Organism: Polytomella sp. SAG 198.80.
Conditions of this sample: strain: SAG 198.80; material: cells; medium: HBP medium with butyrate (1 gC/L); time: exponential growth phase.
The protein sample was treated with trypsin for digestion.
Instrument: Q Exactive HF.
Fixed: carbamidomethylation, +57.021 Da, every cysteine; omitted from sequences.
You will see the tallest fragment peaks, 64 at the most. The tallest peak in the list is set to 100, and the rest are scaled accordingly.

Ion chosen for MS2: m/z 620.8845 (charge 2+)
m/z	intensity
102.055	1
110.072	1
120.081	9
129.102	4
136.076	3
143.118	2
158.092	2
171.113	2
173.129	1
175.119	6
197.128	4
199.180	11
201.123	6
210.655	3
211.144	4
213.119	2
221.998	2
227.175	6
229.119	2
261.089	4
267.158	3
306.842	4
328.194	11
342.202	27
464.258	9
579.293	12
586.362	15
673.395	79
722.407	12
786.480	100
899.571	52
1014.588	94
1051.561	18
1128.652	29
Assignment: ILDLN(+0.98)LKAAIR
Reliability: 0.50
Neutral mass: 1239.754 Da
Peak labels:
  158.092 y1-NH3
  175.119 y1
  199.180 a2
  201.123 int(LD-CO)
  227.175 b2
  229.119 int(LD)
  342.202 b3
  786.480 y7
  899.571 y8
  1014.588 y9